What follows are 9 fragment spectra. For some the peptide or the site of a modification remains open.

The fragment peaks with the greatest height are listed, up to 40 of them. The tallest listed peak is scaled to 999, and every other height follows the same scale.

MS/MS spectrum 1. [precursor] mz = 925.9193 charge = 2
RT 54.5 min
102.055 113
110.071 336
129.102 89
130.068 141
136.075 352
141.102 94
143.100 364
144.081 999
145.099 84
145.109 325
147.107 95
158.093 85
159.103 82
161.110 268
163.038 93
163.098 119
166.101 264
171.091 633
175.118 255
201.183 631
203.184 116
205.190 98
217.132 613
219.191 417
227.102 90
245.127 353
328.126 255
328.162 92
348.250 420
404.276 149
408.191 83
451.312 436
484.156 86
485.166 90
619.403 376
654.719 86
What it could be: no peptide assigned
Precursor neutral mass: 1849.824 Da

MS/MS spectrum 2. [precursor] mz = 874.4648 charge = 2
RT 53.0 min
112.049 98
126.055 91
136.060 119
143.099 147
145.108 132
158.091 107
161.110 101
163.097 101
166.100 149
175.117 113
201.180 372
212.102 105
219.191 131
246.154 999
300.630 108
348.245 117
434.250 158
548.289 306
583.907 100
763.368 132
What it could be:
1. (+304.21)-ENPNLIPSAFDAR: strong, 90%
Intensity explained: 52% | Precursor neutral mass: 1746.915 Da
Fragment matches:
ion	m/z
y2	246.15
b2	548.29
b1	434.25
y7	763.37
y1	175.12
y1-NH3	158.09
int(NP)	212.10

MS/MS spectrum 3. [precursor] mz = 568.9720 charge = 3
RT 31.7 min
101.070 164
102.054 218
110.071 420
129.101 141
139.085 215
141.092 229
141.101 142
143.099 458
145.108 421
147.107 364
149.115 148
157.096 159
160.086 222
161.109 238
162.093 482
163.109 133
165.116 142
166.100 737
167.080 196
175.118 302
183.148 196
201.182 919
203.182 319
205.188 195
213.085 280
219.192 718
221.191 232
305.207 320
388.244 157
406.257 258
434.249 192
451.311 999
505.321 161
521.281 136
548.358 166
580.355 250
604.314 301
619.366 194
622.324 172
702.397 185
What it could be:
1. (+304.21)-TVNT(+79.97)PDLEK(+304.21): moderate, 80%
2. none of these: very weak, 20%
Precursor neutral mass: 1703.894 Da
Fragment matches:
ion	m/z
y1	451.31
intact tag	305.21
b1	406.26
y2	580.36
immonium E	102.05
b3	619.37
b4-H3PO4	702.40
b2	505.32

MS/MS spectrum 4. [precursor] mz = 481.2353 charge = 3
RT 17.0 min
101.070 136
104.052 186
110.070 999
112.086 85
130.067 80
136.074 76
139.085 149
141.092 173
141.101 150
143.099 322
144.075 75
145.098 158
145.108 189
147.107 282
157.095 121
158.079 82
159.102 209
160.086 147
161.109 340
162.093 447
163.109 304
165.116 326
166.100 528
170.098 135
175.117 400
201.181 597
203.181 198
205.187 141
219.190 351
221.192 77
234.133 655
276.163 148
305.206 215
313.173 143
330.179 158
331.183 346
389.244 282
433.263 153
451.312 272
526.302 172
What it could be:
1. (+304.21)-QGS(+79.97)QMHLTR: weak, 50%
2. none of these: weak, 50%
Precursor neutral mass: 1440.684 Da
Fragment matches:
ion	m/z
immonium H	110.07
y1	175.12
y3	389.24
intact tag	305.21
immonium M	104.05
y4	526.30
b1	433.26
y2	276.16
immonium Q	101.07
immonium R-NH3	112.09

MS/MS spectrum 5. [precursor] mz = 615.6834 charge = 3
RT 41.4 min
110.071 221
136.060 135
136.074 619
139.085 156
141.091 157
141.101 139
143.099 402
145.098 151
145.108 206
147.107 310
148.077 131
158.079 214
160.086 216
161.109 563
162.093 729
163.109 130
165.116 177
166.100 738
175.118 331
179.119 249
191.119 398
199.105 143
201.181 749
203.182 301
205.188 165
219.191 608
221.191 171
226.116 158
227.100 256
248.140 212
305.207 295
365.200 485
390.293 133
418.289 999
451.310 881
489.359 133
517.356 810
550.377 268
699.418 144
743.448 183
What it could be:
1. (+304.21)-LVPEYNQM(+15.99)VK(+304.21): moderate, 75%
2. none of these: very weak, 25%
Precursor neutral mass: 1844.028 Da
Fragment matches:
ion	m/z
b1	418.29
y1	451.31
b2	517.36
immonium Y	136.07
intact tag	305.21
y2	550.38
b4	743.45
a2	489.36
a1	390.29

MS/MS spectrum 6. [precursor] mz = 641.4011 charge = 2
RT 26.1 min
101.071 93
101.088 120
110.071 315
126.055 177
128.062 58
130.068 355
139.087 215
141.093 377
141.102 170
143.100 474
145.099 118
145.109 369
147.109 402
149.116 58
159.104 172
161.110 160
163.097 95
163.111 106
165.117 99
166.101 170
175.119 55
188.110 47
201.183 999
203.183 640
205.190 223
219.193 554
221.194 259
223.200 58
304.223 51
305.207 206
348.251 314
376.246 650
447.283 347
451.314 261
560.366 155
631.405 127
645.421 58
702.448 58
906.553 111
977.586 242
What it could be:
1. (+304.21)-AALAAEK(+304.21): strong, 85%
2. none of these: very weak, 15%
Intensity explained: 23% | Precursor neutral mass: 1280.788 Da
Fragment matches:
ion	m/z
b1	376.25
b2	447.28
a1	348.25
y1	451.31
intact tag	305.21
b3	560.37
b4	631.41
y6	906.55

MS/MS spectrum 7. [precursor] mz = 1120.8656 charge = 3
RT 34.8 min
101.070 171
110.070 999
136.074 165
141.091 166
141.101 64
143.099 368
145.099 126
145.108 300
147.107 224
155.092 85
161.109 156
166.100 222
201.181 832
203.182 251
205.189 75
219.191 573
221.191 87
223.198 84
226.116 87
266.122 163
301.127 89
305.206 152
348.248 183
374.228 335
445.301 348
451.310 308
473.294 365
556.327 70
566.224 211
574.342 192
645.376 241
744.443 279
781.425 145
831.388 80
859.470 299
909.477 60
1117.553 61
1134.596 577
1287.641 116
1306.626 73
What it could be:
1. (+304.21)-S(+79.97)VTAVDGNEQLYHQQGDPQQSNEK(+304.21): strong, 85%
2. none of these: very weak, 15%
Intensity explained: 42% | Precursor neutral mass: 3359.575 Da
Fragment matches:
ion	m/z
immonium H	110.07
y7	1134.60
b2-H3PO4	473.29
y1	451.31
b6-H3PO4	859.47
b5-H3PO4	744.44
b4-H3PO4	645.38
b3-H3PO4	574.34
immonium Q	101.07
immonium Y	136.07
y4	781.43
b10-H3PO4	1287.64
y5	909.48

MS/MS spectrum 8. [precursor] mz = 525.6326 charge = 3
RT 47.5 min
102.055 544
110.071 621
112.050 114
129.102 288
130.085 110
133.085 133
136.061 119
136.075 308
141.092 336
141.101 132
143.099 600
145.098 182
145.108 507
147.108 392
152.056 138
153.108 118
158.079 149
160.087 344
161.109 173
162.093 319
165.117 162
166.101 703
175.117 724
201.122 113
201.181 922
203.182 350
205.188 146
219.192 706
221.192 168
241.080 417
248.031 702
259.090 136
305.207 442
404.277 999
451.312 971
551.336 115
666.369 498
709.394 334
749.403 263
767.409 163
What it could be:
1. (+304.21)-VFDTVEEK(+304.21): moderate, 80%
2. none of these: very weak, 20%
Precursor neutral mass: 1573.876 Da
Fragment matches:
ion	m/z
b1	404.28
y1	451.31
immonium E	102.06
b3	666.37
intact tag	305.21
y3	709.39
b4-H2O	749.40
b4	767.41

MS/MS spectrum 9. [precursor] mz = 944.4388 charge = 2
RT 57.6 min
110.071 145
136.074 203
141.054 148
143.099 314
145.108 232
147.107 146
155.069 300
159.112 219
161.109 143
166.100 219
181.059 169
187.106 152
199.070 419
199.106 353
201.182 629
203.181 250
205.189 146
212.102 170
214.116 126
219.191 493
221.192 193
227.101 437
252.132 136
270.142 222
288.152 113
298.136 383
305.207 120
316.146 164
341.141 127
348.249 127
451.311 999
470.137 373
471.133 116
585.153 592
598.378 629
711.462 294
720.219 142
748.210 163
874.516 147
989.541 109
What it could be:
1. (+42.01)-SSVNPEYDY(+79.97)LFK(+304.21): very weak, 15%
2. (+42.01)-SSVNPEY(+79.97)DYLFK(+304.21): very weak, 10%
3. none of these: moderate, 75%
Precursor neutral mass: 1886.863 Da
Fragment matches for the leading candidate:
ion	m/z
y1	451.31
y2	598.38
b2-H2O	199.07
b3-H2O	298.14
y3	711.46
immonium Y	136.07
b3	316.15
a3	288.15

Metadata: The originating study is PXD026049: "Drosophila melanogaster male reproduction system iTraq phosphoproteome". Sample organism: Drosophila melanogaster. The study asks how Wolbachia (wMel) infection changes the phosphoproteome of the male reproductive system of Drosophila melanogaster, in relation to spermatogenesis. Male reproductive systems from Wolbachia-infected flies and uninfected (Wolbachia-free) flies were compared in three biological replicates each using iTRAQ labelling and phosphopeptide enrichment. Experimental condition: material: male reproductive system (testis, accessory gland, ejaculatory duct, ejaculatory bulb); extract: TiO2 phosphopeptide enrichment; mixed conditions: Wolbachia wMel-infected and uninfected males, 3 replicates each. The enzyme used for digestion was trypsin. Fragment spectra were generated by HCD and measured on Q Exactive HF.